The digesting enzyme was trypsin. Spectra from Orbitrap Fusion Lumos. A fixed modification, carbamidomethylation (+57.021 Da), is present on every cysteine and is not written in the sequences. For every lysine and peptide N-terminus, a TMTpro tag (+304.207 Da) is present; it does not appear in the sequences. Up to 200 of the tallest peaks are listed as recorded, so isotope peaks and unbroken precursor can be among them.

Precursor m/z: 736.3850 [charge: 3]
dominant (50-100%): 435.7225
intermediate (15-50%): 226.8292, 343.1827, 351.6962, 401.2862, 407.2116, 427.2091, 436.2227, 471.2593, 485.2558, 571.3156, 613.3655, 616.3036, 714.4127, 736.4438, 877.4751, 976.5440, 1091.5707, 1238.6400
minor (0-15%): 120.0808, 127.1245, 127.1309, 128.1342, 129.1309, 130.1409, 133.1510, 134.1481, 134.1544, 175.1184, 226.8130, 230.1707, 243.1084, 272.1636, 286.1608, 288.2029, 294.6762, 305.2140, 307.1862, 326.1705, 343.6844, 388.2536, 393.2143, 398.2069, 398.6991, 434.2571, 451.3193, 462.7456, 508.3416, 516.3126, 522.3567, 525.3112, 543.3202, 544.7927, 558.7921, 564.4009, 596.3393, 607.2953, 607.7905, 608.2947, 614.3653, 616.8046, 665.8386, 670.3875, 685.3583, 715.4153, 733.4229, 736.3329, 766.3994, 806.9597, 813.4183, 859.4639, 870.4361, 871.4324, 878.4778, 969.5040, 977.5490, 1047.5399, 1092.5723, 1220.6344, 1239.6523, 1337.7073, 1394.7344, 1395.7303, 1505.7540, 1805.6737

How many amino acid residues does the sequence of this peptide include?
It has 16 residues.

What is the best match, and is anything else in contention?
T[Formyl]HNQGVFDVYTPDILR - 85%

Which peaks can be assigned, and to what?
y1 +R 175.12
y2 +L 288.20
y3 +I 401.29
y4 +D 516.31
y5 +P 613.37
y5(2+) 307.19
y6 +T 714.41
y7 +Y 877.48
y8 +V 976.54
y9 +D 1091.57
y10 +F 1238.64
y11 +V 1337.71
y12 +G 1394.73
b1 +T[Formyl] 434.26
b2 +H 571.32
b2(2+) 286.16
b3 +N 685.36
b3(2+) 343.18
b4 +Q 813.42
b4(2+) 407.21
b5 +G 870.44
b5(2+) 435.72
b6 +V 969.50
b6(2+) 485.26
b7(2+) +F 558.79
b8(2+) +D 616.30
b9(2+) +V 665.84
y5-17 596.34
y7-18 859.46
y10-18 1220.63
y13-17 1505.75
b4-18(2+) 398.21
b4-17(2+) 398.70
b5-17(2+) 427.21
b8-18(2+) 607.30
b8-17(2+) 607.79
a2 543.32
int NQ 243.11
int PDI 326.17
imm. F 120.08
intact tag 305.21
reporter 127.12
reporter 127.13
reporter 128.13
reporter 129.13
reporter 130.14
reporter 133.15
reporter 134.15
reporter 134.15
b3(2+) 13C 343.68
b5(2+) 13C 436.22
b8-17(2+) 13C 608.29
y5 13C 614.37
b8(2+) 13C 616.80
y6 13C 715.42
b5 13C 871.43
y7 13C 878.48
y8 13C 977.55
y9 13C 1092.57
y10 13C 1239.65
y12 13C 1395.73

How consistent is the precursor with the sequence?
Against the calculated m/z of 736.3854, the error is -0.5 ppm.